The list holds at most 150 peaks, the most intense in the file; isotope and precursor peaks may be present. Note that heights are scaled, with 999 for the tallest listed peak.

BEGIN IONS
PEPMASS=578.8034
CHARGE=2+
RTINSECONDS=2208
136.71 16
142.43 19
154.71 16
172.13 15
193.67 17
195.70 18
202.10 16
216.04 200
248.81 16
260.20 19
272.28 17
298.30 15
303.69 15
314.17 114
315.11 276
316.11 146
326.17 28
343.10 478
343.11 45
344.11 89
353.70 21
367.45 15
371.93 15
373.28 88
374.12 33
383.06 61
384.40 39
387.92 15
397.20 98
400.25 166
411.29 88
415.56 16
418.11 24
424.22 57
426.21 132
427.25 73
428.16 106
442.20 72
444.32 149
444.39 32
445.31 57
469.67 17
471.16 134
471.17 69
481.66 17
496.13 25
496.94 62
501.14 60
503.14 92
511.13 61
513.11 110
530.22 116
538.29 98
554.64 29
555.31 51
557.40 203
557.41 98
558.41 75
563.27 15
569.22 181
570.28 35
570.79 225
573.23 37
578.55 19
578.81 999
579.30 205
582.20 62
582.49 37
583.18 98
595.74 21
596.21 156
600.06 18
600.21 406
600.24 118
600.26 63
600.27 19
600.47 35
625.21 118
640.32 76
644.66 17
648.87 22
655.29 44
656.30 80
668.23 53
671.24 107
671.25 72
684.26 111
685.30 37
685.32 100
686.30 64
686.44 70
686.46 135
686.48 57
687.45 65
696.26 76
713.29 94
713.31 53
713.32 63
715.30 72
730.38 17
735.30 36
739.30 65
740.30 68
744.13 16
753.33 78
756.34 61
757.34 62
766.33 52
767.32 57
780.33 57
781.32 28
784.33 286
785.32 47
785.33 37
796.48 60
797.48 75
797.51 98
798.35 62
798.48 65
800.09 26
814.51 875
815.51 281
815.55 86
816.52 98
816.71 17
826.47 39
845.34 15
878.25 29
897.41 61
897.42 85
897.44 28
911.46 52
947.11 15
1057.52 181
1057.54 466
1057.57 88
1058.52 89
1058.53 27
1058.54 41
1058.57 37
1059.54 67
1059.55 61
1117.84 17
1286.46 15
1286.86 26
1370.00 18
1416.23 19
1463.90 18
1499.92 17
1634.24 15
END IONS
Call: VY[Phospho]QEIAILK [99%]
Formula: C51H86N11O17P
Monoisotopic mass: 1155.5941 Da
Error: -1.6 ppm
Intensity explained: 49%
Bonds covered: 7 of 8
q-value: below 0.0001
Measured neutral mass: 1155.592 Da
Residues the ladder does not order: L8-K9
Identified fragments: immonium Y(ph) 216.04, y2 260.20, a2 315.11, b2 343.10, b2 iso1 344.11, y3 373.28, int IAIL 411.29, int EIAI 427.25, y4 444.32, b3 471.16, y5 557.40, y5 iso1 558.41, parent-NH3++ 570.28, parent++ 578.81, parent++ iso1 579.30, b4-H2O 582.20, b4-NH3 583.18, b4 600.21, a5 685.30, y6 686.44, b5-NH3 696.26, b5 713.29, a6 756.34, b6 784.33, b6 iso1 785.33, y7-H2O 796.48, y7-NH3 797.48, y7-NH3 iso1 798.48, y7 814.51, y7 iso1 815.51, y7 iso2 816.52, b7 897.41, y8 1057.54

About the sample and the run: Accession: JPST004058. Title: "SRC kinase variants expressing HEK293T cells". The sample was sourced from Homo sapiens. Proteins were proteolysed with trypsin.